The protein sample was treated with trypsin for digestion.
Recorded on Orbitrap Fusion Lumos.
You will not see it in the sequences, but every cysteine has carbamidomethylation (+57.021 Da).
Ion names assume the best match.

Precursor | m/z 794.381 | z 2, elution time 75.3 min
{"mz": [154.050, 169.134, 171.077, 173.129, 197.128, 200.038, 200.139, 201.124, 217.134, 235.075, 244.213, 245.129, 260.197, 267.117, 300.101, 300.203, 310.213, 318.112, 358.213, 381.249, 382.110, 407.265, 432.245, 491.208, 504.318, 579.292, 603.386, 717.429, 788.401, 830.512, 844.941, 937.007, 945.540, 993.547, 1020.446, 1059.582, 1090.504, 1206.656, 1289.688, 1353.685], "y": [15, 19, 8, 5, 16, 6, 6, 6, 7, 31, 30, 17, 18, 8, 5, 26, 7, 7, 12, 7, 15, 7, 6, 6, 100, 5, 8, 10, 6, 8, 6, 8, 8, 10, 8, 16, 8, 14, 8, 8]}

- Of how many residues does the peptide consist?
  13 residues.

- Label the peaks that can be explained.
  169.134 [internal VP-CO]; 171.077 [b2-CH4SO]; 197.128 [internal VP]; 217.134 [internal PF-CO]; 235.075 [b2]; 245.129 [internal PF]; 260.197 [y2]; 318.112 [b3-CH4SO]; 358.213 [internal PFL]; 382.110 [b3]; 407.265 [y3]; 504.318 [y4]; 603.386 [y5]; 717.429 [y6]; 830.512 [y7]; 945.540 [y8]; 1020.446 [b9-CH4SO]; 1059.582 [y9]; 1206.656 [y10]; 1289.688 [y11-CH4SO]; 1353.685 [y11]

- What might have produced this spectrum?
  SM(ox)M(ox)FNDLNVPFLK
P(correct): 0.99

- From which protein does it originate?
  Actin, putative (EHI_131230, C4LXI9), residues 628 to 640 (not unique: other genes encoding it, 1).

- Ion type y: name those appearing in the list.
  y2, y3, y4, y5, y6, y7, y8, y9, y10 and y11.